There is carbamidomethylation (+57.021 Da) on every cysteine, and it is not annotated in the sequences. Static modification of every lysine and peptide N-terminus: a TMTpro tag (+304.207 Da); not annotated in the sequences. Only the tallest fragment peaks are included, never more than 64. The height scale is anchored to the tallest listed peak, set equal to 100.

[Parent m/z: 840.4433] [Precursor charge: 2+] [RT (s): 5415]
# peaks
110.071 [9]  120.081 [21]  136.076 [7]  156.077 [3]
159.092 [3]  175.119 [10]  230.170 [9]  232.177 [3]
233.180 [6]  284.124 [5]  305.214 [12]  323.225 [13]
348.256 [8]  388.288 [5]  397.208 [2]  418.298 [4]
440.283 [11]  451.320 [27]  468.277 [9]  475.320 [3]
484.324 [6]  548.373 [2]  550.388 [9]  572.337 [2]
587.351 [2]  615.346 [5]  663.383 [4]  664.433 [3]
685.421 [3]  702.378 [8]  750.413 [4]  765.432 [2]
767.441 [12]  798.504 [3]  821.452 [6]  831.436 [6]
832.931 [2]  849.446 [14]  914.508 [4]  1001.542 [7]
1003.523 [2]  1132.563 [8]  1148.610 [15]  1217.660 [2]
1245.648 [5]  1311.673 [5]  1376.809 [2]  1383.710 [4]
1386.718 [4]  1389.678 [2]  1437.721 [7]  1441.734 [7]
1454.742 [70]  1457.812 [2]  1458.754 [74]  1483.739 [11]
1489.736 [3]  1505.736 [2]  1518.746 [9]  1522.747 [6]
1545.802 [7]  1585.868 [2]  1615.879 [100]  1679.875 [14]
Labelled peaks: immonium F at 120.081, immonium Y at 136.076, y1 at 175.119, cleaved tag at 305.214, a1 at 440.283, b1 at 468.277, y4-CH4SO at 484.324, a2 at 587.351, b2 at 615.346, b3 at 702.378, y7-CH4SO at 767.441, a4 at 821.452, y7 at 831.436, b4 at 849.446, y8-CH4SO at 914.508, y9-CH4SO at 1001.542, b6 at 1003.523, b7 at 1132.563, y10-CH4SO at 1148.610, b8 at 1245.648, parent at 1679.875
Candidates:
#1 YFSFPGELLM(+15.99)R (prob. 0.99)
Explained intensity: 29% | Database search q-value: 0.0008 | Measured neutral mass: 1678.872 Da | Order taken from the database: P5-G6, L9-M10

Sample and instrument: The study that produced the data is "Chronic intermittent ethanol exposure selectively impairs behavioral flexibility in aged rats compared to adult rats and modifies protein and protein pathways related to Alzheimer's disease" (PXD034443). The sample derives from Rattus norvegicus. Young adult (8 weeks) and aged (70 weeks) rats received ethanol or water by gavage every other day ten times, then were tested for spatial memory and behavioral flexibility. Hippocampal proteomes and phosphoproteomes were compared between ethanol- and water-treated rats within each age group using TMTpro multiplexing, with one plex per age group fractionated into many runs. Peptides were produced with trypsin as the protease. Which instrument? Q Exactive HF.